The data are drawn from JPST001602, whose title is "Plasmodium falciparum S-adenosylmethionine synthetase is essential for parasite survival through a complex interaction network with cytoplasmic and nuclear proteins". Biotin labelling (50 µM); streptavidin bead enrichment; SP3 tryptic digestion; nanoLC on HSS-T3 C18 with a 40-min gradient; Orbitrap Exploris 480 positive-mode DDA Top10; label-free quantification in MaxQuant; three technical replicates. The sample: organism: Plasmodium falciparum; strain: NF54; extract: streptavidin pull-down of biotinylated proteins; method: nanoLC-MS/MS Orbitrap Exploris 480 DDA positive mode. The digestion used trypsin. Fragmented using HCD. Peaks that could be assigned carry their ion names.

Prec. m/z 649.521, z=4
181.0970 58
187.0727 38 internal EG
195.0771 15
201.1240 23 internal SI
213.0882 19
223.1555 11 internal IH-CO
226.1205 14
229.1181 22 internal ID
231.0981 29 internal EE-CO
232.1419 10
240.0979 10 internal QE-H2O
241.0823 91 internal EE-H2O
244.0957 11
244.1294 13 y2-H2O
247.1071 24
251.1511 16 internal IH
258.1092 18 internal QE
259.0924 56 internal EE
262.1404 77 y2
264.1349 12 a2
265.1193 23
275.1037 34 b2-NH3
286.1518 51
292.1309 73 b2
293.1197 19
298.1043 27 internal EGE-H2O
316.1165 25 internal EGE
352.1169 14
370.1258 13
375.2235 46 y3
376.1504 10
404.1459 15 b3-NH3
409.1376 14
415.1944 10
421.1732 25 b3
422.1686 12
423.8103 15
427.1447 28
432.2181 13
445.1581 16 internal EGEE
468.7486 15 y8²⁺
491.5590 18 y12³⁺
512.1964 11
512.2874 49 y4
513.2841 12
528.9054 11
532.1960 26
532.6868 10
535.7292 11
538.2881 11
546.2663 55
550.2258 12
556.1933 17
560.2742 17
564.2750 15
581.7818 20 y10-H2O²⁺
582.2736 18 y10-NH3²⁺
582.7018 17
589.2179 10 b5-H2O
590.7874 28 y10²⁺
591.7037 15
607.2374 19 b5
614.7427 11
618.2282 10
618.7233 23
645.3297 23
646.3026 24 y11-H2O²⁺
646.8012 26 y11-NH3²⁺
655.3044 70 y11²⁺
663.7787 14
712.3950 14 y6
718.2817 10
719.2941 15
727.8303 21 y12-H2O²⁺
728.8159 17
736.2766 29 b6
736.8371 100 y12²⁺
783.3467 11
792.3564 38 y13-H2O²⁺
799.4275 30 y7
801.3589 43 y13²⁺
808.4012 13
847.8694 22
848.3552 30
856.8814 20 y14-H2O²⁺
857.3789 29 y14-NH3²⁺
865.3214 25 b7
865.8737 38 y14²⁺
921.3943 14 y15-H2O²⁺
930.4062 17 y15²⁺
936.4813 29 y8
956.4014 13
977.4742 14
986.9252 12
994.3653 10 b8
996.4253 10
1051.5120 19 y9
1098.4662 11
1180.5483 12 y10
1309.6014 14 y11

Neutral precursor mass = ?
The neutral mass is 2594.055 Da, from (m/z − 1.00728) × 4.

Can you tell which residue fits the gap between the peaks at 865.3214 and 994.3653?
gap=129.0439; residue=glutamate (E); residue mass=129.0426

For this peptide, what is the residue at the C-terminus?
Lysine, written K.

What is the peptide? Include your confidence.
  YQEGEEEEEYEEDHSSIHIDK (prob. 0.99)

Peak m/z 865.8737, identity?
Ion y14²⁺ is the peak at m/z 865.8737: the last 14 residues (EEYEEDHSSIHIDK), charge 2+.